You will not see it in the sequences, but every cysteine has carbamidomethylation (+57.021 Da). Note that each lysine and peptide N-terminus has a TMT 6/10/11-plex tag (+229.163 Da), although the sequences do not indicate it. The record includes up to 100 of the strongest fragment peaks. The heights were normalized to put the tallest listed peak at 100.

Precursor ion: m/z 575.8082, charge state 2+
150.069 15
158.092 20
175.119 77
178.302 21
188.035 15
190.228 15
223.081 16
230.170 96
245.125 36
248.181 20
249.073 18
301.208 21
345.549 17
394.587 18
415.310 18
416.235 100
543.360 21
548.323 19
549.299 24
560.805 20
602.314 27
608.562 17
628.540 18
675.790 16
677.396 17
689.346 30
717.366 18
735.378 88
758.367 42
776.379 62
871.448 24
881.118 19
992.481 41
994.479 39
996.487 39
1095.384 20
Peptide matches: {"ADWSSLSR": "near certain"}
Molecular formula: C47[13C]4H80N13[15N]O16
Precursor error: +3.2 ppm
Explained intensity: 59%
Measured neutral mass: 1149.602 Da
Labelled peaks:
y1-NH3 158.092
y1 175.119
whole tag 230.170
y2-NH3 245.125
b1 301.208
b2 416.235
y5 549.299
b3 602.314
b4 689.346
y6-H2O 717.366
y6 735.378
b5-H2O 758.367
b5 776.379
b6-H2O 871.448

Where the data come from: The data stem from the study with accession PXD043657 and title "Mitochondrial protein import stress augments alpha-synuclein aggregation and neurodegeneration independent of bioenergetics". Material from Mus musculus was analysed. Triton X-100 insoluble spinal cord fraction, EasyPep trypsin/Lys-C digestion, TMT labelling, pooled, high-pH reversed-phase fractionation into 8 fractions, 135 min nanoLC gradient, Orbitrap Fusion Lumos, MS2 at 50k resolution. The sample: material: spinal cord, Triton X-100 insoluble fraction; extract: 0.5% Triton X-100 insoluble fraction. enzyme=trypsin. For these measurements the instrument was Orbitrap Fusion Lumos.